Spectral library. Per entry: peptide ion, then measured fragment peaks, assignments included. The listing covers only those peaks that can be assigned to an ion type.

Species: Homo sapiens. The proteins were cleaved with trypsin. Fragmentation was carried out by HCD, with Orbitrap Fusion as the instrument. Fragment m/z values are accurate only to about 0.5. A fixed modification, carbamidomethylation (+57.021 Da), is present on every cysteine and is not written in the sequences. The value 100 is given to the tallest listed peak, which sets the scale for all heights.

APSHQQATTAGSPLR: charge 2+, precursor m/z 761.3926
141.10:17 (a2), 169.05:16 (b2), 175.08:17 (y1), 365.21:15 (a4), 385.28:20 (y3),
393.20:22 (b4), 521.24:26 (b5), 529.36:17 (y5), 634.00:98 (y12^2), 649.36:24 (b6),
677.63:65 (y13^2), 701.55:26 (y7), 703.47:20 (b7-17), 726.24:100 (y14^2), 752.40:31 (p-18^2),
802.43:19 (y8), 873.63:47 (y9), 1001.68:63 (y10), 1002.73:17 (y10 M+1), 1129.70:54 (y11),
1130.67:15 (y11 M+1), 1353.70:23 (y13)
Assignment confidence: 0.99

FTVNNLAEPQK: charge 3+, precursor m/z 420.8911
120.11:37 (immonium F), 129.16:21 (y1-18), 147.14:13 (y1), 221.11:13 (a2), 231.13:18 (b2-18),
249.09:16 (b2), 257.16:7 (y2-18), 258.19:17 (y2-17), 275.23:10 (y2), 330.17:15 (b3-18),
372.24:100 (y3), 373.17:23 (y3 M+1), 445.42:9 (b8^2), 462.22:12 (b4), 483.25:27 (y4-18),
501.28:12 (y4), 558.27:12 (b5-18 or b10^2), 572.26:55 (y5), 573.22:18 (y5 M+1), 576.35:31 (b5),
577.31:7 (b5 M+1)
Assignment confidence: 0.99

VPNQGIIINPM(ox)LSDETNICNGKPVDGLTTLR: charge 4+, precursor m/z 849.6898
175.15:14 (y1), 609.42:16 (b6), 660.32:16 (y6), 722.48:28 (b7), 816.59:100 (y22^3),
829.51:14 (y15^2), 835.56:31 (b8), 836.53:10 (b8 M+1), 880.24:16 (y16^2), 932.59:11 (b9-17),
944.67:21 (y17^2), 949.61:48 (b9), 950.57:26 (b9 M+1), 971.58:43 (y9), 972.65:17 (y9 M+1),
1002.37:28 (y18^2), 1045.72:83 (y19^2), 1102.40:56 (y20^2), 1175.72:12 (y21^2 or b11-18), 1224.50:14 (y22^2)
Assignment confidence: 0.98